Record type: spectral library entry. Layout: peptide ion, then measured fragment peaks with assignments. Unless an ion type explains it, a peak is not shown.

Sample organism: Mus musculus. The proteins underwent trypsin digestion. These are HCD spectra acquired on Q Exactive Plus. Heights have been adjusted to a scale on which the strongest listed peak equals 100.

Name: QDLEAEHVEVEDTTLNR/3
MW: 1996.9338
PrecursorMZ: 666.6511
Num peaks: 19
175.1187 33 y1
215.1388 26 internal TL
244.0917 22 b2
338.1448 23 internal AEH
402.2451 27 y3
403.1775 66 b7-18^2
503.2943 37 y4
517.2324 38 b9-18^2
604.3383 100 y5
656.8290 31 y11^2
668.2877 43 b6-18
719.3688 78 y6
805.3455 22 b7-18
806.3318 28 b7-17
848.4095 86 y7
947.4775 66 y8
1034.4403 45 b9-17
1076.5203 96 y9
1175.5829 49 y10
Reliability: 99%